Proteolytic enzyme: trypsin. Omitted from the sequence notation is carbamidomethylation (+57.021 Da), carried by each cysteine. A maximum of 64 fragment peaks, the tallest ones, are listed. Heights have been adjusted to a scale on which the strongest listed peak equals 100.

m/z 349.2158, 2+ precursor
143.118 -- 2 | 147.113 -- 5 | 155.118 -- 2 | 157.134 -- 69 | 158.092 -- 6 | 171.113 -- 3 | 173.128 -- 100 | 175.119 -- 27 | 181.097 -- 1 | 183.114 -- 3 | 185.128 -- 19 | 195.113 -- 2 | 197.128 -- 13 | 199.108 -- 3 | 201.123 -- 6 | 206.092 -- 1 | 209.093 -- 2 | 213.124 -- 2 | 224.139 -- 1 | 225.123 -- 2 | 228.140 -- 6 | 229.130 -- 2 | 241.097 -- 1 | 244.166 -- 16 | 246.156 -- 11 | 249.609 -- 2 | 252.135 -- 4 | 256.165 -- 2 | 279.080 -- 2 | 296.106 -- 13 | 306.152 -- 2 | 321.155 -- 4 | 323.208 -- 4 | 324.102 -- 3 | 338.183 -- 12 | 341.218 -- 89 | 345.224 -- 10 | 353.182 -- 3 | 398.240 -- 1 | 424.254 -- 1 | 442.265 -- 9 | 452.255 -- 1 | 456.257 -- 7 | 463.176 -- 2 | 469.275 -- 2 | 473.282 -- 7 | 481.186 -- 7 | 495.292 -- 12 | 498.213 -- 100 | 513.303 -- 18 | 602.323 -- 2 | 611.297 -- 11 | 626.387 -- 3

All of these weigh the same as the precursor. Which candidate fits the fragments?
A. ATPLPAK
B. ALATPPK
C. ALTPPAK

Option B: ALATPPK. Matched b and y ions: 2 for A, 8 for B and 4 for C.

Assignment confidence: near certain
Fragment matches:
y1+ +K	147.11
y2+ +P	244.17
y3+ +P	341.22
y4+ +T	442.27
y5+ +A	513.30
y6+ +L	626.39
b2+ +AL	185.13
b3+ +A	256.17
y3-H2O+	323.21
y4-H2O+	424.25
y4-NH3++	213.12
y5-H2O+	495.29
a2+	157.13